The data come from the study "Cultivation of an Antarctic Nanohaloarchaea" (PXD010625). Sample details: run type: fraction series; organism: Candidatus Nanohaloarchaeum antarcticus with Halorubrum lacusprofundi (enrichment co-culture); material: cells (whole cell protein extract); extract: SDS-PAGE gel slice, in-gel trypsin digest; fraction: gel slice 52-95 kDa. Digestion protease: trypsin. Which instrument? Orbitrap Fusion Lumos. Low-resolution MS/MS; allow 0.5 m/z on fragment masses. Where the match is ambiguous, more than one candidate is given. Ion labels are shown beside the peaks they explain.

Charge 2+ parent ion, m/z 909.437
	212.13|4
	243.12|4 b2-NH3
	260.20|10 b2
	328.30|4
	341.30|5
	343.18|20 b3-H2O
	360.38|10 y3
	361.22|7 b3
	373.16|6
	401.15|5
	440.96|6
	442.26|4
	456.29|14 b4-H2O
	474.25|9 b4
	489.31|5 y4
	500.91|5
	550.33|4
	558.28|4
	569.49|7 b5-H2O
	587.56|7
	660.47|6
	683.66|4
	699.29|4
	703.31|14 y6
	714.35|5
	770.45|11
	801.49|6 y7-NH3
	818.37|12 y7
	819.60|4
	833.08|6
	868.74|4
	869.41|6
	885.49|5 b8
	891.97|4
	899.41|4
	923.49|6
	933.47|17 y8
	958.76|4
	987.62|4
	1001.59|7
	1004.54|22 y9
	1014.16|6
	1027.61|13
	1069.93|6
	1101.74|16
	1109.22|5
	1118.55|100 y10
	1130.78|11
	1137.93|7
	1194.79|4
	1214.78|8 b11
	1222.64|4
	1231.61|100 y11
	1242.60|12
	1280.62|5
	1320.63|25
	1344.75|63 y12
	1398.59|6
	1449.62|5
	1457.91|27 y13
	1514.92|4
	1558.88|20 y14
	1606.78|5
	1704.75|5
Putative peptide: MQTLLLNADDVDENAR [near certain, 99%]
Mods: none
Calculated mass: 1816.8625 Da
Intensity explained: 64%
Bonds covered: 12 of 15
Stretches of unproven order: M1-Q2, N14-R16